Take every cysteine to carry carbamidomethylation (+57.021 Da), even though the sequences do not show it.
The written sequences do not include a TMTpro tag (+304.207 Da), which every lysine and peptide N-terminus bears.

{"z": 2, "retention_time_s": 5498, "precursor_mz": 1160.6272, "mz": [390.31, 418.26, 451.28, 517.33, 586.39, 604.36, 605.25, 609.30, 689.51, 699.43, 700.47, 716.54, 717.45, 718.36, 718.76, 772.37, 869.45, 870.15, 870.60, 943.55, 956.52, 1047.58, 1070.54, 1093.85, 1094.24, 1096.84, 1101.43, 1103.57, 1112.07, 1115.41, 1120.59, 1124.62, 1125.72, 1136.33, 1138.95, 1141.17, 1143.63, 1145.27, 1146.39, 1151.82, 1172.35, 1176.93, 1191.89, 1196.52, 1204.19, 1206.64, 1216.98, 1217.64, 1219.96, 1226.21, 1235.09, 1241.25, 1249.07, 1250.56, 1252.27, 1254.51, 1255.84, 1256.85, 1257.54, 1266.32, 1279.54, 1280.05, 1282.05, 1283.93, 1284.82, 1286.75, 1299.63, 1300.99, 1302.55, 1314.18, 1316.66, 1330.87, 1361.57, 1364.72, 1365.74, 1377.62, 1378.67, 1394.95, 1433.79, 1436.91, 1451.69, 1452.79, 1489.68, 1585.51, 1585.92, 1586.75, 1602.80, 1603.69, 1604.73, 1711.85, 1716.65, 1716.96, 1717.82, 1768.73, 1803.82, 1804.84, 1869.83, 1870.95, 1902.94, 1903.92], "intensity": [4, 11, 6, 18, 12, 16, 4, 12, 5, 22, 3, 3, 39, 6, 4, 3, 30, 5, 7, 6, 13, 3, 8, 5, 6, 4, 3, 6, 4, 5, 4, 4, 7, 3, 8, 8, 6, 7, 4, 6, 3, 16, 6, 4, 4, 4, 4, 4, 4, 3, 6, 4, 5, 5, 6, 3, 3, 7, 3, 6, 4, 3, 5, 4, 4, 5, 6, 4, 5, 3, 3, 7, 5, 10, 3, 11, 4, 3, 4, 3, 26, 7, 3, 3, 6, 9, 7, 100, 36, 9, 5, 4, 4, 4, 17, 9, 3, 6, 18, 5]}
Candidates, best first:
* IVSLPECFNSPYGTK (near certain)
PTMs: only the fixed ones
Precursor error: -1.4 ppm
Matched intensity: 63%
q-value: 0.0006
Protein match: Omega-amidase NIT2 (NIT2, A0A1D5QLX2)
Location: 42-56
Precursor neutral mass: 2319.240 Da
Order not shown by the fragments: P5-E6, G13-T14
Annotated peaks:
| m/z | ion |
|---|---|
| 1603.69 | y11 |
| 717.45 | b4 |
| 1604.73 | y11 isotope |
| 869.45 | y5 |
| 1451.69 | b10 |
| 699.43 | b4-H2O |
| 517.33 | b2 |
| 1902.94 | y14 |
| 1803.82 | y13 |
| 604.36 | b3 |
| 956.52 | y6 |
| 586.39 | b3-H2O |
| 609.30 | y3 |
| 418.26 | b1 |
| 1377.62 | y9 |
| 1364.72 | b9 |
| 1804.84 | y13 isotope |
| 1586.75 | y11-NH3 |
| 1711.85 | b12 |
| 1070.54 | y7 |
| 1452.79 | b10 isotope |
| 943.55 | b6 |
| 1103.57 | b7 |
| 451.28 | y1 |
| 718.36 | b4 isotope |
| 1250.56 | b8 |
| 1903.92 | y14 isotope |
| 605.25 | b3 isotope |
| 1217.64 | y8 |
| 1717.82 | y12 isotope |
| 1378.67 | y9 isotope |
| 390.31 | a1 |
| 1433.79 | b10-H2O |
| 1716.96 | y12 |
| 772.37 | y4 |
| 700.47 | b4-H2O isotope |
| 1869.83 | b14 |
| 1365.74 | b9 isotope |
| 1489.68 | y10-NH3 |

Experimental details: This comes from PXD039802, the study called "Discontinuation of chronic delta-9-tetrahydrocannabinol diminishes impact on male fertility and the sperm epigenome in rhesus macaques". Derived from Macaca mulatta. Conditions of this sample: run type: fraction series; material: seminal fluid; mixed conditions: pre-THC, moderate THC, heavy THC and post-discontinuation samples plus pooled reference. Cleaved with trypsin. The measurements were made on Orbitrap Fusion. Fragment tolerance: 0.5 m/z.